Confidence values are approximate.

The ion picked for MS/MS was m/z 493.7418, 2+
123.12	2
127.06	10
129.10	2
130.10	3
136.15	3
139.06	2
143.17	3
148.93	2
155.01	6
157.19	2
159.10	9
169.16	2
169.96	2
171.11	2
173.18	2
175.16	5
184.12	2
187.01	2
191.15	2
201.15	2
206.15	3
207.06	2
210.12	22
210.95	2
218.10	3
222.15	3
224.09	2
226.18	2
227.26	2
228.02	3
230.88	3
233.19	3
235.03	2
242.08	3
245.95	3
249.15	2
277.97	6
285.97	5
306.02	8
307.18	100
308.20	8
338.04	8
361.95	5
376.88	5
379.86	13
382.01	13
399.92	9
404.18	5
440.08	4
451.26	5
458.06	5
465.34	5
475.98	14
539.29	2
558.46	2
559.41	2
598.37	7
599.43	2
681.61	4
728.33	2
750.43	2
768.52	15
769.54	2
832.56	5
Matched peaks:
175.16	y1
338.04	y2
451.26	y3
598.37	y4
832.56	y6
155.01	b2
242.08	b3
127.06	a2
136.15	immonium Y
599.43	y4 isotope
Call: GPSM[Oxidation]FLYR
Match probability: 0.90
Competing matches: none close
Explained intensity: 14%
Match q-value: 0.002
From protein: Beta-fructofuranosidase (FOXG_03211, A0A0J9UI82)
Taxon: Fusarium oxysporum
Measured neutral mass: 985.469 Da
Residues the ladder does not order: G1-P2

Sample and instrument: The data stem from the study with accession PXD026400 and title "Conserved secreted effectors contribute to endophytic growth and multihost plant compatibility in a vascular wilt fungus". Sample origin: Fusarium oxysporum f. sp. lycopersici 4287. The sample: strain: 4287; extract: secreted proteins, 3 kDa cutoff concentrate, in-gel trypsin digest. The digesting enzyme was trypsin. The mass spectrometer was LTQ Orbitrap Elite. The fragment scans are low resolution (about ±0.5 m/z).